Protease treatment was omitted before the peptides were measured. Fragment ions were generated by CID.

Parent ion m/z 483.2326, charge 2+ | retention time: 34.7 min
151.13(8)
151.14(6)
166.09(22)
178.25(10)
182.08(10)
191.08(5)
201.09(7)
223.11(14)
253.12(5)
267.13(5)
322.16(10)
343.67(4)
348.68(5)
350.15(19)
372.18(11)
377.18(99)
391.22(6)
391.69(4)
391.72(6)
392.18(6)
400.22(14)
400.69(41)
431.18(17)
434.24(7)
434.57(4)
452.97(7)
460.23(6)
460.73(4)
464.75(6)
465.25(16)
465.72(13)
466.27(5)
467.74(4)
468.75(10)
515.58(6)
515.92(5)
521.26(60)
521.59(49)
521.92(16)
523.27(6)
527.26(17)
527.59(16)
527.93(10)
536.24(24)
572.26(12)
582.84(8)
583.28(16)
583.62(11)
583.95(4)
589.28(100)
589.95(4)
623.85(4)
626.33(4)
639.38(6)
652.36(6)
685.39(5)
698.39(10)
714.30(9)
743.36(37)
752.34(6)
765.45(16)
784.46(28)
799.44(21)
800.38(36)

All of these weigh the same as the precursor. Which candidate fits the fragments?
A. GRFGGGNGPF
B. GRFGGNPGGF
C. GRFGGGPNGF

GRFGGNPGGF, option B. Matched b and y ion counts: 4 for A, 10 for B and 7 for C.

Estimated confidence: almost certain
Fragment annotation: 166.09 = y1+, 223.11 = y2+, 343.67 = b7++, 372.18 = b8++, 377.18 = y4+, 391.69 = b9-H2O++, 392.18 = b9-NH3++, 400.69 = b9++, 572.26 = b6-NH3+, 589.28 = b6+, 743.36 = b8+, 752.34 = y8+, 800.38 = b9+